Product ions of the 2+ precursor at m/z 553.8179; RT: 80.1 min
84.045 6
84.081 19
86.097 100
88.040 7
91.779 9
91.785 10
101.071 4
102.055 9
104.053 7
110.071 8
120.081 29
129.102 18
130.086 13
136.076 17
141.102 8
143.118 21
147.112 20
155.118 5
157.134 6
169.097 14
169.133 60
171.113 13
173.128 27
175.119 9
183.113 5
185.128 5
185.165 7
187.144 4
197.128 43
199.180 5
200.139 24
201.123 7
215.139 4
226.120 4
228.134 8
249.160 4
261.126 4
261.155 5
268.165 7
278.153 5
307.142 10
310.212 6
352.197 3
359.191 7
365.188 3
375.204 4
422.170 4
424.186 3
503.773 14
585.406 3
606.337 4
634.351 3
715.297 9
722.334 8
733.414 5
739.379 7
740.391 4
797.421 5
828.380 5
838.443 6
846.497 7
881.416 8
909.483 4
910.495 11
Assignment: PVIYIM[Oxidation]LNK
Confidence: 0.99
PTMs: oxidation on M6 | Elemental formula: C52H87N11O13S | Explained intensity: 44% | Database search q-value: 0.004 | Protein match: Rhodopsin (Rho, P15409) | Taxon: Mus musculus | Cleavage: one end was not made by the enzyme | Order not fixed by the main ion series: P1-V2, Y4-L7
What each peak is:
84.045 6 none
84.081 19 K-NH3 immonium
86.097 100 L/I immonium
88.040 7 none
91.779 9 none
91.785 10 none
101.071 4 none
102.055 9 none
104.053 7 M immonium
110.071 8 none
120.081 29 none
129.102 18 y1-H2O
130.086 13 y1-NH3
136.076 17 Y immonium
141.102 8 none
143.118 21 none
147.112 20 y1
155.118 5 none
157.134 6 none
169.097 14 none
169.133 60 a2
171.113 13 none
173.128 27 none
175.119 9 none
183.113 5 none
185.128 5 none
185.165 7 none
187.144 4 none
197.128 43 b2
199.180 5 none
200.139 24 none
201.123 7 none
215.139 4 none
226.120 4 none
228.134 8 none
249.160 4 none
261.126 4 none
261.155 5 y2
268.165 7 none
278.153 5 none
307.142 10 none
310.212 6 b3
352.197 3 none
359.191 7 none
365.188 3 none
375.204 4 none
422.170 4 none
424.186 3 internal YIM[Oxidation]
503.773 14 none
585.406 3 none
606.337 4 none
634.351 3 none
715.297 9 none
722.334 8 none
733.414 5 none
739.379 7 none
740.391 4 none
797.421 5 y6
828.380 5 none
838.443 6 none
846.497 7 none
881.416 8 none
909.483 4 none
910.495 11 none

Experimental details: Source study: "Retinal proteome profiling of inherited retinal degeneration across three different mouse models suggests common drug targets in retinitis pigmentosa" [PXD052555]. Origin (species): Mus musculus. Retinal proteomes of inherited retinal degeneration mouse models were compared with age- and sex-matched wild-type mice to find shared disease pathways and possible drug targets in retinitis pigmentosa. This set holds the rd10 cohort reared in darkness to postnatal day 28, then moved to cyclic light and sampled at postnatal day 38, with 6 rd10 and 6 wild-type retinas analysed by data-dependent acquisition. Frozen retinas ground in liquid nitrogen, lysed in SDC buffer, reduced with TCEP, alkylated with chloroacetamide, digested with Lys-C and trypsin, desalted on C18; label-free DDA LC-MS/MS on Q Exactive, MaxQuant/MaxLFQ quantification. Experimental condition: material: retina; genotype: wild type; health: healthy; time: postnatal day 38; setting: dark rearing to postnatal day 28, then cyclic light rearing for 9 days; sex: female. The proteins had been digested by trypsin. How were the spectra acquired? On Q Exactive, using HCD.